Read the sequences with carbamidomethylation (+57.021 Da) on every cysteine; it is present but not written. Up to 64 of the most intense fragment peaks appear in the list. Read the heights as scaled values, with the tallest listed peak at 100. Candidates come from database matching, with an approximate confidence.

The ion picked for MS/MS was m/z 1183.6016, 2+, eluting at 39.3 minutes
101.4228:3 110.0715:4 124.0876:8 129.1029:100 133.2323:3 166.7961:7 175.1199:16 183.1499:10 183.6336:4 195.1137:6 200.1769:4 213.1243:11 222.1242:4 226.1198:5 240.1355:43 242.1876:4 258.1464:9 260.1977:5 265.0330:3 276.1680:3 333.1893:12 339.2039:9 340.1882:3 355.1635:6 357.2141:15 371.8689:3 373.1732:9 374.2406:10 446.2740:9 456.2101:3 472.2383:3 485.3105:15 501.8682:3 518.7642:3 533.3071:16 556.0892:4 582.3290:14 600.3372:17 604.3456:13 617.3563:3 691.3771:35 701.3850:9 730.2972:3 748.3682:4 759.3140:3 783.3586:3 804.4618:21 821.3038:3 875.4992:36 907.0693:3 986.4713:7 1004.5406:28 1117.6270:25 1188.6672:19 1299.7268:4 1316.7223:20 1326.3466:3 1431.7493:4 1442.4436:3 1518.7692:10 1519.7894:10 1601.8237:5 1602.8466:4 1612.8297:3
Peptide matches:
1. KVEKDTM(ox)SDQALEALSASLGTR (0.99)
Chemical formula: C97H168N28O38S | Precursor mass error: +3.9 ppm | Backbone bonds with an ion: 18 of 21 | Precursor neutral mass: 2365.189 Da
Peaks accounted for: y1 at 175.1199 | a2 at 200.1769 | internal EK-H2O at 240.1355 | internal EK at 258.1464 | y2 at 276.1680 | y3 at 333.1893 | b3-H2O at 339.2039 | b3-NH3 at 340.1882 | internal EKD-H2O at 355.1635 | b3 at 357.2141 | internal EKD at 373.1732 | y4 at 446.2740 | b4 at 485.3105 | y5 at 533.3071 | b5-H2O at 582.3290 | b5 at 600.3372 | y6 at 604.3456 | y7 at 691.3771 | b6 at 701.3850 | y8 at 804.4618 | y9 at 875.4992 | y10 at 1004.5406 | y11 at 1117.6270 | y12 at 1188.6672 | y13 at 1316.7223 | y14 at 1431.7493 | y16-CH4SO at 1601.8237

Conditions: The sample was obtained from Homo sapiens. Sample details: clinical group: histologically normal; time: adult; material: B cells; extract: basic reversed-phase peptide fractionation; method: basic reversed-phase fractionation, LTQ Orbitrap Velos; fraction: 21. Proteins were subjected to digestion with trypsin. The spectra were recorded with HCD fragmentation.